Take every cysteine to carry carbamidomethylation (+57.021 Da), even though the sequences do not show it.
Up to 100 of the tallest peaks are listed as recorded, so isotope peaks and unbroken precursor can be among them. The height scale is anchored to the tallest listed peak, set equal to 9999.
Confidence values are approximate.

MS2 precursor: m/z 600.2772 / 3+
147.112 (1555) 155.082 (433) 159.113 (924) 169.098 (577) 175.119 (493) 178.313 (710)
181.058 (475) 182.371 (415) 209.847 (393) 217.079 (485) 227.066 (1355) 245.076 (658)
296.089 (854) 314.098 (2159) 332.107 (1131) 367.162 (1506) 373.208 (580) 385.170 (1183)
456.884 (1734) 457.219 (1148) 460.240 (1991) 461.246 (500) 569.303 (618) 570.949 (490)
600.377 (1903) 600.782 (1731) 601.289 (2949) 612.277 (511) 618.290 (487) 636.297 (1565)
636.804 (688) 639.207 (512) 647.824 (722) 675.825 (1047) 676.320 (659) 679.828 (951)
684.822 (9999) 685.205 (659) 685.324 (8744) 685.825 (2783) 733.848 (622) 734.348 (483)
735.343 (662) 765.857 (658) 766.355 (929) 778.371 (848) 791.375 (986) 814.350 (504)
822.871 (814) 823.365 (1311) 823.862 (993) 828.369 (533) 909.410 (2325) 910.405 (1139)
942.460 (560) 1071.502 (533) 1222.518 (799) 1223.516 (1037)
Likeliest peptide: EDSVPAEENRPDSPEK - near certain
Mods: none
Mass error: +4.5 ppm
Matched intensity: 48%
Cleavages seen: 9 of 15
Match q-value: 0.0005
Source protein: Breast carcinoma-amplified sequence 1 isoform X6 (BCAS1, A0A6J2FD68)
Organism: Zalophus californianus
Identified fragments:
147.112  y1
169.098  internal PA
217.079  a2
227.066  b2-18
245.076  b2
314.098  b3-18
332.107  b3
373.208  y3
460.240  y4
461.246  y4 isotope
636.297  y11^2+
636.804  y11^2+ isotope
684.822  y12^2+
685.324  y12^2+ isotope
685.825  y12^2+ 2nd isotope
942.460  y8
1071.502  y9

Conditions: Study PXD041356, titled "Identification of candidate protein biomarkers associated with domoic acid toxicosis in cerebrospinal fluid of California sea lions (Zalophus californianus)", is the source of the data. Sample source (organism): Zalophus californianus. Sample details: material: cerebrospinal fluid; setting: stranded animals in rehabilitation, collected post-mortem. The digesting enzyme was trypsin. These spectra were measured on Orbitrap Fusion Lumos.